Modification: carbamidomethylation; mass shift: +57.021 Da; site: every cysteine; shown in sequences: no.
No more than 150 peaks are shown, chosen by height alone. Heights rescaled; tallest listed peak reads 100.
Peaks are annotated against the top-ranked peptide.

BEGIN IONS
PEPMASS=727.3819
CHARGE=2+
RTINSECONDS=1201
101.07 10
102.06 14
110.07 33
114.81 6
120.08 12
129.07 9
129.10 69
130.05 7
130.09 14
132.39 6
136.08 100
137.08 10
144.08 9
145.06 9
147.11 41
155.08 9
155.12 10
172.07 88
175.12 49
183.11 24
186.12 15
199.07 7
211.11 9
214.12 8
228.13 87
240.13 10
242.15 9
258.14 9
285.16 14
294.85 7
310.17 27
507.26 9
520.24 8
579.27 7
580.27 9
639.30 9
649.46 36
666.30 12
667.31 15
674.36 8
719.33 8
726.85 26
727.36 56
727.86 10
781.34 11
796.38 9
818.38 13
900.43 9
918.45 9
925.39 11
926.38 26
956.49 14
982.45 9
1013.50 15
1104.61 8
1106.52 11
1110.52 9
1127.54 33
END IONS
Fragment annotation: immonium Q (101.07), immonium H (110.07), y1-H2O+ (129.10), y1-NH3+ (130.09), immonium Y (136.08), immonium Y M+1 (137.08), y1+ (147.11), b2-NH3+ (211.11), b2+ (228.13), y2+ (310.17), y9++ (507.26), y5+ (674.36), b9-NH3+ (900.43), y8+ (956.49), y9+ (1013.50), y10-NH3+ (1110.52), y10+ (1127.54)
Matches:
* INVNGPNAHQVYK (confidence 99%)
Modified residues: none
Monoisotopic mass: 1452.7474 Da
Error: +1.3 ppm
From protein: Glutathione peroxidase (PTTT1_LOCUS10267, A0A8J9T7X3)
Position in protein: 94-106
Neutral mass: 1452.749 Da
Residues whose order the peaks leave open: I1-N2, P6-A8, H9-V11

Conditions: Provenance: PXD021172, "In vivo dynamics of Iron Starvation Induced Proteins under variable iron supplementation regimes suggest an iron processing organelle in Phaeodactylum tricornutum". Organism of origin: Phaeodactylum tricornutum. Sample conditions: material: cells. The protein sample was treated with trypsin for digestion. Note that the instrument was Q Exactive Plus.